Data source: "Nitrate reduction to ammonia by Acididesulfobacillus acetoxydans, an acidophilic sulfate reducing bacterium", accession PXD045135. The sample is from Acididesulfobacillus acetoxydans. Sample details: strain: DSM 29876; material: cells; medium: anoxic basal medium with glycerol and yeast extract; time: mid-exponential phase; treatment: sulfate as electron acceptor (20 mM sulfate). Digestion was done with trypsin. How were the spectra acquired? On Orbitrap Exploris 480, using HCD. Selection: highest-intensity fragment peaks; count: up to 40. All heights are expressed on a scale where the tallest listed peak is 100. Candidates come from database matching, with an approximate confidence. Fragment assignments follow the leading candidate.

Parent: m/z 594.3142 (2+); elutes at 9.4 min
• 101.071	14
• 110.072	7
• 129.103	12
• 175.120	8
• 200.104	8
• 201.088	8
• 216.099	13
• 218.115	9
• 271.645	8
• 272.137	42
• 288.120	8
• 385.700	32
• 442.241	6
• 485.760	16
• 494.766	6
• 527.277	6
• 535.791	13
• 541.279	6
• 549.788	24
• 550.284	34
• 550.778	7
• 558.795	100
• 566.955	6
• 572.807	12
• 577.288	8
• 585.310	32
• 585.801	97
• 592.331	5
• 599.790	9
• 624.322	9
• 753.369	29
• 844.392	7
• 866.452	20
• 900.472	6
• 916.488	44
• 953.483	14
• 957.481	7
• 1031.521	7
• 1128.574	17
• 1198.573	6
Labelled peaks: 218.115 y2+ | 916.488 y8+ | 1031.521 y9+ | 272.137 b2+ | 385.700 b6++ | 442.241 b7++ | 485.760 b8++ | 549.788 b9++ | 200.104 y2-H2O+ | 201.088 y2-NH3+ | 288.120 y3-NH3+ | 624.322 b5-NH3+ | 753.369 b6-NH3+ | 866.452 b7-NH3+ | 953.483 b8-NH3+ | 541.279 b9-NH3++ | 585.310 precursor-H2O++ | 585.801 precursor-NH3++ | 216.099 internal SQ | 101.071 Imm-Q
Top candidate: RDNRVELSQA
ID confidence: confident, 99%
Chemical formula: C47H82N18O18 | Monoisotopic mass: 1186.6054 Da | Cleavages seen: 6 of 9 | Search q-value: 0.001 | Protein: DUF1659 domain-containing protein (DEACI_2072, A0A8S0XD61) | Location: 65-74 | Residues whose order the peaks leave open: N3-E6